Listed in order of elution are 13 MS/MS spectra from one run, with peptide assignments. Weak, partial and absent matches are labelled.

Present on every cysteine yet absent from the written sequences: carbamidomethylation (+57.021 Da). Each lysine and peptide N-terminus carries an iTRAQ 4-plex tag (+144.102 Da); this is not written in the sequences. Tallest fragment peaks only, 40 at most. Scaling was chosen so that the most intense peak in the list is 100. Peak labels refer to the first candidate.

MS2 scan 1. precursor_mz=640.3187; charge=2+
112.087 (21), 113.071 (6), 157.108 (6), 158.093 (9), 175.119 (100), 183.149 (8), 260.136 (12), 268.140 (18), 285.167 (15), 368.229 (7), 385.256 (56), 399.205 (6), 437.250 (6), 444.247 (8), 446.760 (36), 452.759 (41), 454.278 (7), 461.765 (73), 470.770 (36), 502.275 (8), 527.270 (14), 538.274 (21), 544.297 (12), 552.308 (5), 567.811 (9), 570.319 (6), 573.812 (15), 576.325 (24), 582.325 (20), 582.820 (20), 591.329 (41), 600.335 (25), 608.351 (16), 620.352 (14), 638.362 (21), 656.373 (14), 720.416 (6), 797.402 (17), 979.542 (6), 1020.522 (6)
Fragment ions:
175.119: y1 +R
385.256: y3 +PI
260.136: b1 +D
544.297: b3 +QR
157.108: y1-H2O
158.093: y1-NH3
368.229: y3-NH3
454.278: y4-H3PO4
638.362: y6-H3PO4
461.765: y8-H3PO4^2
527.270: b3-NH3
797.402: b6-H3PO4
399.205: b6-H3PO4^2
591.329: precursor-H3PO4^2
285.167: QR internal
112.087: imm. R-NH3
Call: DQRPSS[Phospho]PIR
Confidence: 98%
PTMs: phosphorylation on S6
Measured neutral mass: 1278.623 Da

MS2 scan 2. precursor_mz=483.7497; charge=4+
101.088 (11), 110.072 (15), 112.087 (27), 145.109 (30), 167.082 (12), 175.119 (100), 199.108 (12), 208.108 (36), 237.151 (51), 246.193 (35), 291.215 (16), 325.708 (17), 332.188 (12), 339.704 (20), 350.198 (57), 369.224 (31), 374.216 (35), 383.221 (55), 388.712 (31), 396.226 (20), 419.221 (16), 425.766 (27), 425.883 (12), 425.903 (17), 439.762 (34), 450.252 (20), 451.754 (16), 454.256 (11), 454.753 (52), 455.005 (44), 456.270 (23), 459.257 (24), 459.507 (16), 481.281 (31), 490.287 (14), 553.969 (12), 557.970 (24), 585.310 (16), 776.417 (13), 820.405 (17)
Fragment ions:
175.119: y1 +R
237.151: y4^2 +AAR
350.198: y6^2 +PE
339.704: b4^2
383.221: b5^2 +S
439.762: b6^2 +L
490.287: b7^2 +T
456.270: y4-NH3
585.310: y5-NH3
374.216: b5-H2O^2
481.281: b7-H2O^2
459.257: precursor-H3PO4^4
112.087: imm. R-NH3
145.109: tag ion
459.507: precursor-H3PO4^4 isotope
Call: SKSSSLTSS[Phospho]PEAARR
Confidence: 45%
Runners-up: SKSSSLTS[Phospho]SPEAARR (15%); SKSSSLT[Phospho]SSPEAARR (15%); SKSSS[Phospho]LTSSPEAARR (10%)
Measured neutral mass: 1930.970 Da

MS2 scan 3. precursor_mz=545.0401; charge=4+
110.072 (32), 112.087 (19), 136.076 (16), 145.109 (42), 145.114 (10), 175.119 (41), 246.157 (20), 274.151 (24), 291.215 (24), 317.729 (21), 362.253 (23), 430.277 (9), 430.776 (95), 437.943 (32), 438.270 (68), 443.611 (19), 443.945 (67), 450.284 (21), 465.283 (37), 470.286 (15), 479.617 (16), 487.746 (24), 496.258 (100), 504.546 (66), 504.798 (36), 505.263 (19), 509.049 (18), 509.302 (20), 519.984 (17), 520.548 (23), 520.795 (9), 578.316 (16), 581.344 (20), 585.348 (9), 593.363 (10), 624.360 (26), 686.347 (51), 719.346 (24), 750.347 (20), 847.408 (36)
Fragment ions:
291.215: y1 +K
362.253: y2 +A
317.729: y3^2 +K
430.776: y5^2 +PE
274.151: b1 +E
750.347: b5
465.283: y6-H3PO4^2
686.347: b5-CH4SO
246.157: a1
520.548: precursor-H3PO4^4
145.109: tag ion
520.795: precursor-H3PO4^4 isotope
Call: EM[Oxidation]TLDQKS[Phospho]PEKAK
Confidence: 98%
PTMs: oxidation on M2 and phosphorylation on S8
Measured neutral mass: 2176.131 Da

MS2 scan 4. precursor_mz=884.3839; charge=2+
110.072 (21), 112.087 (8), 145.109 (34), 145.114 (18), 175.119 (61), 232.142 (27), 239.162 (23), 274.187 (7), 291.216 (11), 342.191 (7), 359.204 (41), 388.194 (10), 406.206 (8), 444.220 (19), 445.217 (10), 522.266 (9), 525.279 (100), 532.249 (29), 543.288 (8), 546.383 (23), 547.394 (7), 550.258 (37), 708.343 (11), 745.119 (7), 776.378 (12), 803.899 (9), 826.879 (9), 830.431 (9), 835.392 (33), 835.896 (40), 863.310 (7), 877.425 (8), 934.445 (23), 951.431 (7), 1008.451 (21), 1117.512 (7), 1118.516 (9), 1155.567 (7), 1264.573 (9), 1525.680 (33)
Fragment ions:
175.119: y1 +R
359.204: y3 +PS
232.142: b1 +S
406.206: b3 +SS
550.258: b5 +GS
951.431: b9
1008.451: b10 +G
525.279: y5-H3PO4
776.378: y8-H3PO4
877.425: y9-H3PO4
934.445: y10-H3PO4
1264.573: y13-H3PO4
388.194: b3-H2O
445.217: b4-H2O
532.249: b5-H2O
522.266: a5
835.392: precursor-H3PO4^2
110.072: imm. H
112.087: imm. R-NH3
145.109: tag ion
835.896: precursor-H3PO4^2 isotope
Call: SSSGSWGTGGHPS[Phospho]PSR
Confidence: 98%
PTMs: phosphorylation on S13
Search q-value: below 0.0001
Measured neutral mass: 1766.753 Da

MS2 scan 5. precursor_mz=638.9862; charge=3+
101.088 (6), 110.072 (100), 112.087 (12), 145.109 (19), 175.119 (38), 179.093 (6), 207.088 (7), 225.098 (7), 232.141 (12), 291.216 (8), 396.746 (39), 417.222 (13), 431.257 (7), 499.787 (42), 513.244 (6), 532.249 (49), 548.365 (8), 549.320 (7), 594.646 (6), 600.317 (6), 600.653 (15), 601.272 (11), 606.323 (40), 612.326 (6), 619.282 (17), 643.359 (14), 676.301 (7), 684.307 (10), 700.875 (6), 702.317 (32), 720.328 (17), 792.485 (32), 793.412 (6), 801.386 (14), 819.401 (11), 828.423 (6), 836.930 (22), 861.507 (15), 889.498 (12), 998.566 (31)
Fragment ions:
175.119: y1 +R
548.365: y3 +TK
792.485: y5 +PF
396.746: y5^2
232.141: b1 +S
417.222: b3 +AN
532.249: b4 +D
619.282: b5 +S
720.328: b6 +T
819.401: b7 +V
861.507: y6-H3PO4
431.257: y6-H3PO4^2
998.566: y7-H3PO4
499.787: y7-H3PO4^2
549.320: y8-H3PO4^2
643.359: y10-H3PO4^2
700.875: y11-H3PO4^2
793.412: y13-H3PO4^2
601.272: b5-H2O
702.317: b6-H2O
801.386: b7-H2O
513.244: b9-H3PO4^2
606.323: precursor-H3PO4^3
110.072: imm. H
112.087: imm. R-NH3
145.109: tag ion
Call: SANDSTVHS[Phospho]PFTKR
Confidence: 90%
PTMs: phosphorylation on S9
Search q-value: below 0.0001
Measured neutral mass: 1913.937 Da

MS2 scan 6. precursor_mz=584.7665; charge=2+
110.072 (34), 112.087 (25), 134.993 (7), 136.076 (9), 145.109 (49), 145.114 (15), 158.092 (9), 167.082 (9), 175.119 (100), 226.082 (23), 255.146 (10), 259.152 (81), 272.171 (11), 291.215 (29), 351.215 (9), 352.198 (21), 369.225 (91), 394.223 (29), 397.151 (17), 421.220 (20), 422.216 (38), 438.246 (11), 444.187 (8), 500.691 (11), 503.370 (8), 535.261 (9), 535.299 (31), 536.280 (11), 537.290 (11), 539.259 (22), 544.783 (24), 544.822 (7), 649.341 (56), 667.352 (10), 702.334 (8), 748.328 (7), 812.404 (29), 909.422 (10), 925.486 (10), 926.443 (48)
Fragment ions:
175.119: y1 +R
272.171: y2 +P
369.225: y3 +P
259.152: b1 +N
422.216: b2 +Y
158.092: y1-NH3
255.146: y2-NH3
351.215: y3-H2O
352.198: y3-NH3
438.246: y4-H3PO4
649.341: y6-H3PO4
812.404: y7-H3PO4
702.334: b5-H3PO4
394.223: a2
112.087: imm. R-NH3
136.076: imm. Y
145.109: tag ion
Call: NYPNS[Phospho]PPR
Confidence: 99%
PTMs: phosphorylation on S5
Measured neutral mass: 1167.518 Da

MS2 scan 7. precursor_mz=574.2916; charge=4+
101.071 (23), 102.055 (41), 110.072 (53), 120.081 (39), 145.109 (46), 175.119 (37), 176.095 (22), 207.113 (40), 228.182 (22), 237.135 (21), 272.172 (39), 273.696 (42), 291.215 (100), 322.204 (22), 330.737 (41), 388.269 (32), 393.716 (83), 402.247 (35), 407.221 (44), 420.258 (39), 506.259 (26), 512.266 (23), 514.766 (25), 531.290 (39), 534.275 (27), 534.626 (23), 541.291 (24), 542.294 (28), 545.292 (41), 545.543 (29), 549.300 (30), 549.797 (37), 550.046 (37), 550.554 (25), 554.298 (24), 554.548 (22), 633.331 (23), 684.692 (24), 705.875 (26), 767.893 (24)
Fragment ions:
291.215: y1 +K
420.258: y2 +E
549.300: y3 +E
393.716: b5^2
514.766: b8^2 +GQG
402.247: y2-H2O
531.290: y3-H2O
705.875: y12-H3PO4^2
767.893: b13-H3PO4^2
549.797: precursor-H3PO4^4
101.071: imm. Q
102.055: imm. E
145.109: tag ion
550.046: precursor-H3PO4^4 isotope
Call: IRQEDGQGPRPSS[Phospho]IEEK
Confidence: 45%
Runners-up: IRQEDGQGPRPS[Phospho]SIEEK (45%)
Measured neutral mass: 2293.137 Da

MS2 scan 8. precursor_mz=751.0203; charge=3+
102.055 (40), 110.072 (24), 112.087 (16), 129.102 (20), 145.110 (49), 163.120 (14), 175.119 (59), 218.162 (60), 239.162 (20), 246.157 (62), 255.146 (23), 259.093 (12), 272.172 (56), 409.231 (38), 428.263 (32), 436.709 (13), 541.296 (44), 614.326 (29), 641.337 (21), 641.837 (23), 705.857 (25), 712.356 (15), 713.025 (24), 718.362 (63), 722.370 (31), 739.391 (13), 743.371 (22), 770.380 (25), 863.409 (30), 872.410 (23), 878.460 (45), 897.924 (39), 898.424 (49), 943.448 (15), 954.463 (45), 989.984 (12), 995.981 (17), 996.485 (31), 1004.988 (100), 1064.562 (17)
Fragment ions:
175.119: y1 +R
272.172: y2 +P
409.231: y3 +H
739.391: y6 +SSR
541.296: y10^2
641.337: y12^2 +AE
705.857: y13^2 +E
770.380: y14^2 +E
863.409: y16^2 +GE
246.157: b1 +T
255.146: y2-NH3
722.370: y6-NH3
878.460: y8-NH3
1064.562: y10-NH3
897.924: y17-H3PO4^2
954.463: y18-H3PO4^2
428.263: b3-H3PO4
614.326: b5-H3PO4
743.371: b6-H3PO4
872.410: b7-H3PO4
943.448: b8-H3PO4
989.984: b18-H3PO4^2
218.162: a1
718.362: precursor-H3PO4^3
259.093: EE internal
102.055: imm. E
110.072: imm. H
112.087: imm. R-NH3
145.110: tag ion
641.837: y12^2 isotope
898.424: y17-H3PO4^2 isotope
Call: TLS[Phospho]GEEEAESVGVSSRHPR
Confidence: 99%
PTMs: phosphorylation on S3
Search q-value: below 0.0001
Measured neutral mass: 2250.039 Da

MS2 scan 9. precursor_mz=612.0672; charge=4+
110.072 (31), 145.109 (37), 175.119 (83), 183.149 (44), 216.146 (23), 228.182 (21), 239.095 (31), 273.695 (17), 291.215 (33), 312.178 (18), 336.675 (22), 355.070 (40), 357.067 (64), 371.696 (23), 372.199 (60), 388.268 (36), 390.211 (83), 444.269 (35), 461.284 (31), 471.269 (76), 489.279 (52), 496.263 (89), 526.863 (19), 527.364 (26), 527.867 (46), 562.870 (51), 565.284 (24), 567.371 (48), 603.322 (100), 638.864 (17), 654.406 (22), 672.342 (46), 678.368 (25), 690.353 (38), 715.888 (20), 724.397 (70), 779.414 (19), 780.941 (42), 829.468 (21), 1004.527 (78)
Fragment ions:
175.119: y1 +R
312.178: y2 +H
496.263: y4 +PS
216.146: b1 +A
390.211: b3 +SS
489.279: b4 +V
603.322: b5 +N
690.353: b6 +S
565.284: y5-H3PO4
678.368: y6-H3PO4
779.414: y7-H3PO4
1004.527: y9-H3PO4
638.864: y10-H3PO4^2
724.397: y12-H3PO4^2
780.941: y13-H3PO4^2
829.468: y14-H3PO4^2
372.199: b3-H2O
471.269: b4-H2O
672.342: b6-H2O
461.284: a4
444.269: GNK internal
654.406: PLGNK internal
110.072: imm. H
145.109: tag ion
Call: ASSVNSPLGNKPQTLS[Phospho]PSHR
Confidence: 99%
PTMs: phosphorylation on S16
Measured neutral mass: 2444.240 Da

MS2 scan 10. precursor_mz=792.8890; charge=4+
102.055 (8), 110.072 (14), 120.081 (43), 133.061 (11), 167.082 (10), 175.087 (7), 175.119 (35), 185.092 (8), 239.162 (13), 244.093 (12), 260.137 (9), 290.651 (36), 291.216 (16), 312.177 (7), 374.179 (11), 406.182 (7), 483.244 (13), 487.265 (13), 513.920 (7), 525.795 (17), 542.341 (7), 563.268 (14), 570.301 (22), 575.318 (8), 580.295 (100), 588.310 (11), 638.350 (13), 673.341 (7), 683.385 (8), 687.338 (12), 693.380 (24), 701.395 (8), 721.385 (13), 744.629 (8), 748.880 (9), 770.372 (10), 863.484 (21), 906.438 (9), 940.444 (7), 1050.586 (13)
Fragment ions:
175.119: y1 +R
312.177: y2 +H
483.244: y4 +GN
580.295: y5 +P
290.651: y5^2
693.380: y6 +L
863.484: y8 +GL
260.137: b1 +D
575.318: b4 +TTL
687.338: b10^2
563.268: y5-NH3
1050.586: b8-H3PO4
525.795: b8-H3PO4^2
638.350: b10-H3PO4^2
770.372: b12-H2O^2
167.082: PS-H2O internal
185.092: PS internal
244.093: NE internal
406.182: PGNH internal
102.055: imm. E
110.072: imm. H
120.081: imm. F
Call: DTTLIRHS[Phospho]PQPSPSSSFNEGLLPGNHR
Confidence: 80%
Runners-up: DT[Phospho]TLIRHSPQPSPSSSFNEGLLPGNHR (5%); something else (15%)
Measured neutral mass: 3167.527 Da

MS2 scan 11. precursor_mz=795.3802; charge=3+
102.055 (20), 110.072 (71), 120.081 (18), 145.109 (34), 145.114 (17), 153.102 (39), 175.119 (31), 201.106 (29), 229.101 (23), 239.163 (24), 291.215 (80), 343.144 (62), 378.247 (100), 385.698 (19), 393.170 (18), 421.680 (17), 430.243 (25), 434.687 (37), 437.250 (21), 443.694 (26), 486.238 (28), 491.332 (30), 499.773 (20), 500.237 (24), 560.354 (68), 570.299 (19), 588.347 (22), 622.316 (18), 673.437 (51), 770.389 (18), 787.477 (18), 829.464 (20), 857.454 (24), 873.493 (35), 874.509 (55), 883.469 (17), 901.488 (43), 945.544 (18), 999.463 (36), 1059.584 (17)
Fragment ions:
291.215: y1 +K
378.247: y2 +S
491.332: y3 +L
393.170: b5^2
443.694: b6^2 +T
999.463: b7 +I
500.237: b7^2
560.354: y4-H3PO4
673.437: y5-H3PO4
787.477: y6-H3PO4
874.509: y7-H3PO4
945.544: y8-H3PO4
1059.584: y9-H3PO4
434.687: b6-H2O^2
901.488: b7-H3PO4
499.773: b8-H3PO4^2
622.316: b10-H3PO4^2
201.106: PM-CO internal
229.101: PM internal
343.144: PMN internal
102.055: imm. E
145.109: tag ion
Call: TS[Phospho]SRETIPMNASNLS[Phospho]LSK
Confidence: 40%
Runners-up: TSS[Phospho]RETIPMNASNLS[Phospho]LSK (35%); T[Phospho]SSRETIPMNASNLS[Phospho]LSK (25%)
Measured neutral mass: 2383.119 Da

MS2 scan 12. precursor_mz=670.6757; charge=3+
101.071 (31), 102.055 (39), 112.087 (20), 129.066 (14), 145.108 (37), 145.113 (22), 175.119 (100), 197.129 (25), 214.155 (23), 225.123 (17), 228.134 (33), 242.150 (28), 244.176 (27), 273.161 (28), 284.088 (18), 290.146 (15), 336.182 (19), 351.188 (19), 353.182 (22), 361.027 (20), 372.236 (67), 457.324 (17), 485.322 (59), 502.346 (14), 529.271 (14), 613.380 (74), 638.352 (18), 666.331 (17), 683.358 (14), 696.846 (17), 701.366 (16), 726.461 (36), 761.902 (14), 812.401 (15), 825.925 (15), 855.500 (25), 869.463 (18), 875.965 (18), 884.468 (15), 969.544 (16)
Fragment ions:
175.119: y1 +R
290.146: y2 +D
273.161: y4^2 +VR
244.176: b1 +V
372.236: b2 +Q
485.322: b3 +I
613.380: b4 +Q
726.461: b5 +L
855.500: b6 +E
969.544: b7 +N
701.366: y6-H3PO4
351.188: y6-H3PO4^2
529.271: y9-H3PO4^2
869.463: b14-H3PO4^2
457.324: a3
214.155: QI-CO internal
228.134: NL internal
242.150: QI internal
101.071: imm. Q
102.055: imm. E
112.087: imm. R-NH3
145.108: tag ion
Call: VQIQLENLESS[Phospho]VRDR
Confidence: 70%
Runners-up: VQIQLENLES[Phospho]SVRDR (30%)
Measured neutral mass: 2009.005 Da

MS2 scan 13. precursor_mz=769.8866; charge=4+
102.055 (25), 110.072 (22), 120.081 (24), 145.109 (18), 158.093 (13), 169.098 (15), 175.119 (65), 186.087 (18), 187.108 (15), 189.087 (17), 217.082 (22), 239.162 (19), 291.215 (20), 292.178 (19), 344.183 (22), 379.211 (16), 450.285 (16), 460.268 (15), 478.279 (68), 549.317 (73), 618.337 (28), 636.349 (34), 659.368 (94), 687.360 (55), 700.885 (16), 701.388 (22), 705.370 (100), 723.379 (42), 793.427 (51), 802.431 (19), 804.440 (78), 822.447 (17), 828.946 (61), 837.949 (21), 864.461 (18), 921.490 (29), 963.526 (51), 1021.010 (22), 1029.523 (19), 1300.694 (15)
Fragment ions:
175.119: y1 +R
963.526: y8
659.368: y11^2 +PTR
292.178: b1 +F
379.211: b2 +S
478.279: b3 +V
549.317: b4 +A
636.349: b5 +S
723.379: b6 +S
822.447: b7 +V
158.093: y1-NH3
1300.694: y11-NH3
700.885: y12-H3PO4^2
793.427: y14-H3PO4^2
828.946: y15-H3PO4^2
864.461: y16-H3PO4^2
921.490: y17-H3PO4^2
1029.523: y19-H3PO4^2
460.268: b3-H2O
618.337: b5-H2O
705.370: b6-H2O
804.440: b7-H2O
450.285: a3
169.098: SV-H2O internal
186.087: NA internal
187.108: SV internal
189.087: ST internal
217.082: SE internal
102.055: imm. E
120.081: imm. F
145.109: tag ion
701.388: y12-H3PO4^2 isotope
Call: FSVASSVVSENAAGQT[Phospho]PTRPISTNLYR
Confidence: 98%
PTMs: phosphorylation on T16
Measured neutral mass: 3075.517 Da

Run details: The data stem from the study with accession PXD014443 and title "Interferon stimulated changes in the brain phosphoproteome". Organism of origin: Mus musculus. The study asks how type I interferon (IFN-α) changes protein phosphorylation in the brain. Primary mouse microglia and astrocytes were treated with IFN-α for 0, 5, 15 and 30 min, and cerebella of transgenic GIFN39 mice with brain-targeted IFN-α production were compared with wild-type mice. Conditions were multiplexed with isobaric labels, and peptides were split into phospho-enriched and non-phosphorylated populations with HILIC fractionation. Sample conditions: material: primary astrocytes; extract: singly phosphorylated peptides; fraction: 2. Cleavage enzyme: trypsin. Source instrument: Q Exactive.